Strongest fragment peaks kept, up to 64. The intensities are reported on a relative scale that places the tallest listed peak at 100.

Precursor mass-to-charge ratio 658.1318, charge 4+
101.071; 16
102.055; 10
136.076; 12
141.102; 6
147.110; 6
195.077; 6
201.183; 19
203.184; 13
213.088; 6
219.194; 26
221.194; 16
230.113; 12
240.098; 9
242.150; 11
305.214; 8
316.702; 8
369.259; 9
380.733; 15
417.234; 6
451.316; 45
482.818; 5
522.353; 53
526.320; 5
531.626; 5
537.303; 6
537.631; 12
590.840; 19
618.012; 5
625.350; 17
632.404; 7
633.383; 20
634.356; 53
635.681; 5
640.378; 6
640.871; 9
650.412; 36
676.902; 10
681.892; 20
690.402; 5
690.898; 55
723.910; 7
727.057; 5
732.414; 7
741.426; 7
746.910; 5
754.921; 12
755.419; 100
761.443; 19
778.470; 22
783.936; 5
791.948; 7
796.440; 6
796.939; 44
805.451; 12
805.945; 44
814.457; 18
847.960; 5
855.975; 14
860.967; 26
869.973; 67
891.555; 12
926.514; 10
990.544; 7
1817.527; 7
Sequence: (+304.21)-K(+304.21)AENESLETQLQQAK(+304.21)
P(correct): 99%
Not ruled out: none
Modified residues: an iTRAQ 8-plex tag on the N-terminus, an iTRAQ 8-plex tag on K1 and an iTRAQ 8-plex tag on K15
Molecular formula: C92[13C]21H193N30[15N]3O37
Mass error: +4.9 ppm
Matched intensity: 70%
Neutral mass: 2628.498 Da
Assignments:
755.419,b8^2
869.973,b10^2
690.898,b7^2
522.353,y2
634.356,b6^2
451.316,y1
805.945,b9^2
796.939,b9-18^2
650.412,y3
860.967,b10-18^2
778.470,y4
633.383,y3-17
681.892,y9^2
590.840,b5^2
761.443,y4-17
625.350,y8^2
101.071,imm. Q
891.555,y5
230.113,TQ internal
242.150,QL internal
926.514,b11^2
102.055,imm. E
369.259,b1^2
305.214,tag ion
990.544,b12^2
632.404,y3-18
746.910,b8-17^2
526.320,b4^2

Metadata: The sample was prepared from Phaeodactylum tricornutum. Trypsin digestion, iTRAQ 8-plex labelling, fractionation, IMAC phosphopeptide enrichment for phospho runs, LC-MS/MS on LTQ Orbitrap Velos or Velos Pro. Sample conditions: material: cells; fraction: fraction 1. These spectra were measured on LTQ Orbitrap Velos.